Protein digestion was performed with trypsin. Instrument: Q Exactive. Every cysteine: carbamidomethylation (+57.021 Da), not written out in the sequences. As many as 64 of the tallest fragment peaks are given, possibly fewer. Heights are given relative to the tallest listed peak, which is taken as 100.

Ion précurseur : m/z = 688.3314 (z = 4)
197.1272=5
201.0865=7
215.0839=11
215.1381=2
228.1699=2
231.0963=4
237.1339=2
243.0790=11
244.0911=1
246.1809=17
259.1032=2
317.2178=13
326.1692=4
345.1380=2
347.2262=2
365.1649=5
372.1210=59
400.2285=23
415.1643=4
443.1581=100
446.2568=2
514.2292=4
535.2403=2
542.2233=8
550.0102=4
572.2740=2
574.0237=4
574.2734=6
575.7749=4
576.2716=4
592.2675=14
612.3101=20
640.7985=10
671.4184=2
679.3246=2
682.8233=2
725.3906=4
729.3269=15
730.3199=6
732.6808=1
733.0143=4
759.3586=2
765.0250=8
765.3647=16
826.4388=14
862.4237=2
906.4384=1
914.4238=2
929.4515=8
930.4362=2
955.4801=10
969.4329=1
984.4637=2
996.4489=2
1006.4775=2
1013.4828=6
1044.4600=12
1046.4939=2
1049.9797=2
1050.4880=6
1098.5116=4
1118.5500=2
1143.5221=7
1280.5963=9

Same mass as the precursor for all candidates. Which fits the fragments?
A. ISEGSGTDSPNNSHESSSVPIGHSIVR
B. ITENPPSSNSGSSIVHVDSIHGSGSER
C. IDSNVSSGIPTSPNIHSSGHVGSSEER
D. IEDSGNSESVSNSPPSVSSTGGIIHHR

Option B: ITENPPSSNSGSSIVHVDSIHGSGSER.

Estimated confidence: 99%
Ions assigned: 197.1272 -> b2-H2O; 215.1381 -> b2; 259.1032 -> internal NSG; 326.1692 -> b3-H2O; 345.1380 -> internal TEN; 365.1649 -> y7++; 514.2292 -> y10-NH3++; 535.2403 -> y5; 572.2740 -> y11++; 592.2675 -> y6; 640.7985 -> y12++; 729.3269 -> y7; 732.6808 -> y22+++; 733.0143 -> y22+++ iso1; 765.0250 -> y23+++; 765.3647 -> y23+++ iso1; 862.4237 -> y17++; 929.4515 -> y9; 1006.4775 -> y20++; 1044.4600 -> y10; 1049.9797 -> y21++; 1098.5116 -> y22++; 1143.5221 -> y11; 1280.5963 -> y12